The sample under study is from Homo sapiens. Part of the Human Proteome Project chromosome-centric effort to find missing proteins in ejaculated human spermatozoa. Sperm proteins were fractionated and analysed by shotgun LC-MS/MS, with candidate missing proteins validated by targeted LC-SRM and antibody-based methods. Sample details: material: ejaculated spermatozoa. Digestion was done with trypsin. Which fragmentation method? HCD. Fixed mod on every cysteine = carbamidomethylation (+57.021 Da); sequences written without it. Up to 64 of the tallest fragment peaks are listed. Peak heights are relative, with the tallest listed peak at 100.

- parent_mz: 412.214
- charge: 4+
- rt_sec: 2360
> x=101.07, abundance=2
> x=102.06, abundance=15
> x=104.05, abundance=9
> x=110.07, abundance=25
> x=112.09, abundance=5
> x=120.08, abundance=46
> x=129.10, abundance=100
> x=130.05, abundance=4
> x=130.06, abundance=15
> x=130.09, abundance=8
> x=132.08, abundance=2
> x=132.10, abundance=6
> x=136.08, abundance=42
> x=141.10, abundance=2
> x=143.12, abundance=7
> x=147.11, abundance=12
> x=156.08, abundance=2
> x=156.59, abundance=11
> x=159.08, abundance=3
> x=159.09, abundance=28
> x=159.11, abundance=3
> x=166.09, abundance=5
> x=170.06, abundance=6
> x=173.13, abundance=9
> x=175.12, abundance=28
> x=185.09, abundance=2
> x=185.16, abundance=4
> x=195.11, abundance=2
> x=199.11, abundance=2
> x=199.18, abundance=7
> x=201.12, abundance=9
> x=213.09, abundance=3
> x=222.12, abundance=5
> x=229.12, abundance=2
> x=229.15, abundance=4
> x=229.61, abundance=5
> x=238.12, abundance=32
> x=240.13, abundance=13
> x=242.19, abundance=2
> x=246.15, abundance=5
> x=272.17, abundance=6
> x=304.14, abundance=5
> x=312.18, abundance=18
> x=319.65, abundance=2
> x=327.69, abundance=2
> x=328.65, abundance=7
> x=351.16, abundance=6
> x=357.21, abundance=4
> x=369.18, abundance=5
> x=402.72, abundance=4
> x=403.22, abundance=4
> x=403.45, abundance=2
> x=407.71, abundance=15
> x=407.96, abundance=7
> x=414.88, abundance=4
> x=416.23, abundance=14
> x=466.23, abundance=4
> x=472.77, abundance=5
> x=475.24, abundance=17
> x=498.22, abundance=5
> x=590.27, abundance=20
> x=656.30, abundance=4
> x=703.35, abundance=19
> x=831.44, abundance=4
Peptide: EKEEWIKLDYHR (confident)
Matched intensity: 52% | Backbone bonds with an ion: 7 of 11 | Protein match: IQ motif and ubiquitin-like domain-containing protein (IQUB, Q8NA54) | Position in protein: 382-393 | Species: Homo sapiens | Residues whose order the peaks leave open: E1-W5
Fragment assignments: 136.08 imm. Y, 238.12 y3++, 159.09 imm. W, 175.12 y1+, 110.07 imm. H, 590.27 y4+, 703.35 y5+, 312.18 y2+, 475.24 y3+, 102.06 a1+, 407.71 prec-H2O++++, 416.23 y6++, 240.13 b2-H2O+, 156.59 y2++, 201.12 internal LD-CO, 407.96 prec-NH3++++, 369.18 b3-H2O+, 472.77 y7++, 498.22 b4-H2O+, 229.61 y3-NH3++, 112.09 imm. R-NH3, 357.21 internal KLD, 831.44 y6+, 229.12 internal LD, 185.09 b3-H2O++, 242.19 internal IK